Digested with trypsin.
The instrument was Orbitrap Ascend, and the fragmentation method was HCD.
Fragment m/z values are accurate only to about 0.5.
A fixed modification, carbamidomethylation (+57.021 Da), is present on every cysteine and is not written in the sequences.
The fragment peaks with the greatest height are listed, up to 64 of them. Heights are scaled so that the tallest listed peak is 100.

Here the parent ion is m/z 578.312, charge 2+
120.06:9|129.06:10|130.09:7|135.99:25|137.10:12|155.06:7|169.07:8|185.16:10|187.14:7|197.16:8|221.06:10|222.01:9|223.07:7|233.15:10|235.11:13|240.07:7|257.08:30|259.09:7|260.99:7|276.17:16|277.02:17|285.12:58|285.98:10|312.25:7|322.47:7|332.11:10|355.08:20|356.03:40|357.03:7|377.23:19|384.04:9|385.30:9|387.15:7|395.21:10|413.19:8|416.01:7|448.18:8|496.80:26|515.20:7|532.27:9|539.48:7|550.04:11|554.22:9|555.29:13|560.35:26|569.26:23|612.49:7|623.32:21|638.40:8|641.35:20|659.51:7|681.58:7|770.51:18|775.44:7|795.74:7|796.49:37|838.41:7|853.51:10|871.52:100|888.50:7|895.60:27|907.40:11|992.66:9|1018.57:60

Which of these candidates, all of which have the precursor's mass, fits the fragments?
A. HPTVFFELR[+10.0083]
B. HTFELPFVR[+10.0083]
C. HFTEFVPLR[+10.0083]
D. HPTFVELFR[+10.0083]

The answer is C.

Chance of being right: 99%
Fragment annotation: 120.06 is imm. F, 185.16 is y1, 257.08 is a2, 285.12 is b2, 377.23 is y3-18, 395.21 is y3, 515.20 is b4, 569.26 is prec-18^2+, 641.35 is y5, 770.51 is y6, 853.51 is y7-18, 871.52 is y7, 1018.57 is y8